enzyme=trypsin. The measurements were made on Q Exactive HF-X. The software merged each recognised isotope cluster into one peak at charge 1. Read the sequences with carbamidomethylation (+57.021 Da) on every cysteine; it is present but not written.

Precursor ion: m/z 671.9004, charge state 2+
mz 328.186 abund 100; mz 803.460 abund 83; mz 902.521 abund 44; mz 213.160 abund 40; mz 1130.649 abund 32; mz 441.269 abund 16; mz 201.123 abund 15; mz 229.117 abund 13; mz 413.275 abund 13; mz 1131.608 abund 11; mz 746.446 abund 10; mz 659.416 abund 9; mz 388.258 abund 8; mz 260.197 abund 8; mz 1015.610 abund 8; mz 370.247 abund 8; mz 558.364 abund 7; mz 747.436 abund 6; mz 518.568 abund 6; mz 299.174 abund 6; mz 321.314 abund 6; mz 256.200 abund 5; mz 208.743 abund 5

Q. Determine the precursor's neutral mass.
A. That works out to 1341.786 Da: (m/z − 1.00728) × 2.

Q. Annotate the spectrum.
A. b3 = 328.186, y8 = 803.460, y9 = 902.521, b2 = 213.160, y11 = 1130.649, b4 = 441.269, int DL-CO = 201.123, int DL = 229.117, a4 = 413.275, y7 = 746.446, y6 = 659.416, y3 = 388.258, y2 = 260.197, y10 = 1015.610, y3-H2O = 370.247, y5 = 558.364, int GLQ = 299.174

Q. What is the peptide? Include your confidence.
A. LVDLVGSTGLQIK
Confidence in the match: firm
Other possibilities: none in contention